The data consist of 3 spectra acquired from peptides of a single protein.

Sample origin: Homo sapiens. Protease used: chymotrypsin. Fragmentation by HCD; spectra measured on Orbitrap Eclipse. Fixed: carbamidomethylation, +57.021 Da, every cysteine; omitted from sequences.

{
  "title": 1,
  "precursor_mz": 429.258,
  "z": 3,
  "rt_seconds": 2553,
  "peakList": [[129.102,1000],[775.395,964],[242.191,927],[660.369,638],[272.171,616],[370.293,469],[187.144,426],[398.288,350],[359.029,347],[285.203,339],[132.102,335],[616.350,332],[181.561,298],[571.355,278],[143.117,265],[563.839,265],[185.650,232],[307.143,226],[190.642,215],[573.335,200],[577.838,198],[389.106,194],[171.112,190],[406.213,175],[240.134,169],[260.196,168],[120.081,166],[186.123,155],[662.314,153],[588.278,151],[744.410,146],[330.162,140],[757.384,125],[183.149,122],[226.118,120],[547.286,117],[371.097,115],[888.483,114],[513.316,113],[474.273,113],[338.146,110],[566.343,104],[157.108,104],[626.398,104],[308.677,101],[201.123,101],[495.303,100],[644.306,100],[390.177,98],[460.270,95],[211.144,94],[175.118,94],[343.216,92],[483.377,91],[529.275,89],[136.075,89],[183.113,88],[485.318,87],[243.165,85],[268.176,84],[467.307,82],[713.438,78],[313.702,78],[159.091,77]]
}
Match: RKIIDSVRGEL
Certainty: high, 99%
Alternative assignments: none
Peak identities: 132.102 y1, 190.642 b3-H2O 2+, 268.176 b2-NH3, 285.203 b2, 313.702 b5 2+, 370.293 a3, 398.288 b3, 474.273 y4, 513.316 b9 2+, 573.335 y5, 577.838 b10 2+, 626.398 b5, 660.369 y6, 713.438 b6, 757.384 y7-H2O, 775.395 y7, 888.483 y8

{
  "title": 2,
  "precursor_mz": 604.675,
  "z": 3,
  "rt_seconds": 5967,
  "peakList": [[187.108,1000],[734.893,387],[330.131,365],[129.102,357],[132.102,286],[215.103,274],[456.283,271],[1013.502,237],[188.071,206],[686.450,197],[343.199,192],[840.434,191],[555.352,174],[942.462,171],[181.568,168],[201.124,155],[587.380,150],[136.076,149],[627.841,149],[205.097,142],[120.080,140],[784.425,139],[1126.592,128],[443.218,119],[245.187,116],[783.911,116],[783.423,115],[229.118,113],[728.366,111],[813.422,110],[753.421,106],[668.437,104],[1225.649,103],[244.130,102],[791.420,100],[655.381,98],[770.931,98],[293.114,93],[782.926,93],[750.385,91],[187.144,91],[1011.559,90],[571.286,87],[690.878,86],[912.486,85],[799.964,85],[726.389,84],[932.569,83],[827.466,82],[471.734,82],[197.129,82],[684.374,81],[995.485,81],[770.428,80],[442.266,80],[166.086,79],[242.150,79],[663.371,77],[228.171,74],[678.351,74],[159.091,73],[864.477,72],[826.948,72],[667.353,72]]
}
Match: DVDLQKNEAIVKDVLL
Certainty: high, 99%
Alternative assignments: none
Peak identities: 132.102 y1, 187.108 a2, 201.124 internal DL-CO, 215.103 b2, 228.171 internal VK, 229.118 internal DL, 242.150 internal LQ, 244.130 internal KD, 245.187 y2, 330.131 b3, 343.199 internal VKD, 442.266 internal VKDV, 443.218 b4, 456.283 internal IVKD, 471.734 b8 2+, 571.286 b5, 587.380 y5, 668.437 y6-H2O, 686.450 y6, 726.389 b13-NH3 2+, 734.893 b13 2+, 784.425 b14 2+, 813.422 b7, 942.462 b8, 995.485 b9-H2O, 1013.502 b9, 1126.592 b10, 1225.649 b11

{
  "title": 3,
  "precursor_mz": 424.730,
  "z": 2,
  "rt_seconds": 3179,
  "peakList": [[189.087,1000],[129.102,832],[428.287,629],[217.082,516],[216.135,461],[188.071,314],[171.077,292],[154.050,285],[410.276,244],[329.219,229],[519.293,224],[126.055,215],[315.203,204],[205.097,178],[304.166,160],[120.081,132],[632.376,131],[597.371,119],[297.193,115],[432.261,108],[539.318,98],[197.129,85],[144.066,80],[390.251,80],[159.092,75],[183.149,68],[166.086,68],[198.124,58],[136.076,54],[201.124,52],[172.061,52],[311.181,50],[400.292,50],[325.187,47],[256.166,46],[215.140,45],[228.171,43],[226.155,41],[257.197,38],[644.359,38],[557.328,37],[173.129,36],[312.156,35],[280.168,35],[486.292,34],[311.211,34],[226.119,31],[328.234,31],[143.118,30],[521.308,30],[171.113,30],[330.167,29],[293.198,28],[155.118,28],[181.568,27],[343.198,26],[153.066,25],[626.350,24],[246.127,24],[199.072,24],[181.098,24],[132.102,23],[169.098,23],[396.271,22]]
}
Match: SELSKVW
Certainty: high, 99%
Alternative assignments: none
Peak identities: 159.092 immonium W, 189.087 a2, 199.072 b2-H2O, 205.097 y1, 217.082 b2, 297.193 internal SKV-H2O, 304.166 y2, 311.211 internal LSK-H2O, 312.156 b3-H2O, 315.203 internal SKV, 329.219 internal LSK, 330.167 b3, 428.287 internal LSKV, 432.261 y3, 519.293 y4, 626.350 b6-H2O, 632.376 y5, 644.359 b6

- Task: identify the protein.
  Cytoplasmic dynein 1 heavy chain 1 (DYNC1H1, Q14204).